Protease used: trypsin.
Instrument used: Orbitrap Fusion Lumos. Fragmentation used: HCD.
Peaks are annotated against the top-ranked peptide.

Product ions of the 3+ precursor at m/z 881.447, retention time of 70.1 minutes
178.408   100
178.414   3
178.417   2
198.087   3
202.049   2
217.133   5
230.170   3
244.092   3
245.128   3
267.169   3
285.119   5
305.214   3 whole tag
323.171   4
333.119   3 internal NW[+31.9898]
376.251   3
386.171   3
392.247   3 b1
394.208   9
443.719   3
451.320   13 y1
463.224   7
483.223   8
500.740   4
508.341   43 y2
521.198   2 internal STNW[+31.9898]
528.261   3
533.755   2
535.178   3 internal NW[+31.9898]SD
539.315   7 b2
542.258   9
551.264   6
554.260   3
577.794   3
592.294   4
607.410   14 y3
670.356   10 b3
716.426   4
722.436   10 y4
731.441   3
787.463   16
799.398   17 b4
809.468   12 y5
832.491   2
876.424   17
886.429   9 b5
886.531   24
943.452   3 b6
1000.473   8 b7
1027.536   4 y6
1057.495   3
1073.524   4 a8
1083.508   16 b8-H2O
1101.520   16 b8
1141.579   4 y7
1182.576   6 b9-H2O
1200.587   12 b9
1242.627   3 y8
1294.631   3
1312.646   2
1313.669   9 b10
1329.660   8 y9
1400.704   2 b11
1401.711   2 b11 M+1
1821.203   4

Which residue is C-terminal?
Lysine (K)

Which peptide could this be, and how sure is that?
[+304.2071]-SFMESGGTVLSTNW[+31.9898]SDVGK[+304.2071]
P(correct): 90%

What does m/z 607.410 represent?
m/z 607.410 is identified as y3, representing the last 3 residues (VGK), charge 1+.

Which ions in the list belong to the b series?
b1, b2, b3, b4, b5, b6, b7, b8, b9, b10 and b11.

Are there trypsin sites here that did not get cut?
No.

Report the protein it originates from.
Protein SGT1 homolog (SUGT1, Q9Y2Z0), residues 331 to 349.